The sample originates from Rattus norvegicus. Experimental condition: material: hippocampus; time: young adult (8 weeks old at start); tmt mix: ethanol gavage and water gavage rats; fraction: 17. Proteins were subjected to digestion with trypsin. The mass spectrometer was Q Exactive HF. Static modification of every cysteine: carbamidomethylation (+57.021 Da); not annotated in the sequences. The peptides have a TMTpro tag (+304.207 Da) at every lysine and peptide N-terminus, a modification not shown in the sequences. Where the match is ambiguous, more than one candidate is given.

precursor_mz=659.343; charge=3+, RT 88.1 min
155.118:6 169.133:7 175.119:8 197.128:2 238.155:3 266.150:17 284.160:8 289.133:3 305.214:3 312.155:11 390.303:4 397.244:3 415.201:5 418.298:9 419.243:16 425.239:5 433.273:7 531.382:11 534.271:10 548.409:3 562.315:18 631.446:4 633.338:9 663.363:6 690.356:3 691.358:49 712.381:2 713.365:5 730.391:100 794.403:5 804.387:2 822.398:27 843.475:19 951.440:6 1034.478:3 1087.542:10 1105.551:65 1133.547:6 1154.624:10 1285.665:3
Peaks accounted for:
175.119  y1
419.243  y3
534.271  y4
633.338  y5
730.391  y6
843.475  y7
1154.624  y10
1285.665  y11
433.273  b2
562.315  b3
691.358  b4
822.398  b5
951.440  b6
1034.478  b7
1133.547  b8
289.133  y2-NH3
712.381  y6-H2O
713.365  y6-NH3
804.387  b5-H2O
663.363  a4
794.403  a5
1105.551  a8
169.133  internal-PV-CO
197.128  internal-PV
312.155  internal-ET[-18.0106]V
425.239  internal-ET[-18.0106]VI
305.214  cleaved tag
Candidates, best first:
1. GAEEMET[-18.0106]VIPVDIMR | 0.85
2. something else | 0.15
Formula: C79[13C]7H143N19[15N]2O27S2
Theoretical neutral mass: 1975.0079 Da
Matched intensity: 83%
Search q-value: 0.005
Protein match: Parkinson disease protein 7 homolog (Park7, O88767)
Taxon: Rattus norvegicus
Measured neutral mass: 1975.007 Da
Residues whose order the peaks leave open: G1-A2, I13-M14